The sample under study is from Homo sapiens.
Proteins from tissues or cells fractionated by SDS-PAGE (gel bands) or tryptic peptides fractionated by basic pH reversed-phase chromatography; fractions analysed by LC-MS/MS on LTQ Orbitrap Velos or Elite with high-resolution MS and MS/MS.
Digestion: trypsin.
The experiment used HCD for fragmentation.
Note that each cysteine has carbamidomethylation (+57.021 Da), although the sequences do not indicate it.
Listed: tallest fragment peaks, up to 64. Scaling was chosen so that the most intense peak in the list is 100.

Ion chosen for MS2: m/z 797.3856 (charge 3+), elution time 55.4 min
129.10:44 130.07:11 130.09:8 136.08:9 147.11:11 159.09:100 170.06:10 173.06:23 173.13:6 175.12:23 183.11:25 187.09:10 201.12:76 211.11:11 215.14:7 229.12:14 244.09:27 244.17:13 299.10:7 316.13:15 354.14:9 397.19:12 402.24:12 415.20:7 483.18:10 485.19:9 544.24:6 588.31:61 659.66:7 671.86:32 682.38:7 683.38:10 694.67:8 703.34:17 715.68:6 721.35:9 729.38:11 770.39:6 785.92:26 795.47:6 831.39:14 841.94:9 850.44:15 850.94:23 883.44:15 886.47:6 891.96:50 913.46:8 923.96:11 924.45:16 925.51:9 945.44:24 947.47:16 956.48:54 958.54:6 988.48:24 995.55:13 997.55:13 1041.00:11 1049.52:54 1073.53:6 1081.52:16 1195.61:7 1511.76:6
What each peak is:
y1 +R 175.12
y3 +IN 402.24
y5 +GE 588.31
y6 +D 703.34
y7 +Q 831.39
y8 +N 945.44
y9 +K 1073.53
y11++ +RL 671.86
y12++ +D 729.38
y13++ +L 785.92
y14++ +E 850.44
y15++ +M[Oxidation] 923.96
y16++ +E 988.48
y17++ +W 1081.52
b2 +EV 229.12
b3 +W 415.20
b4 +E 544.24
y15-CH4SO++ 891.96
y16-CH4SO++ 956.48
y17-CH4SO++ 1049.52
b2-H2O 211.11
b3-H2O 397.19
a2 201.12
DG internal 173.06
QD internal 244.09
WE internal 316.13
immonium W 159.09
y14++ iso1 850.94
Possible identities:
1. EVWEM[Oxidation]ELDRLKNQDGEINR	99%
Monoisotopic mass: 2389.1332 Da
Intensity explained: 67%
Species: Homo sapiens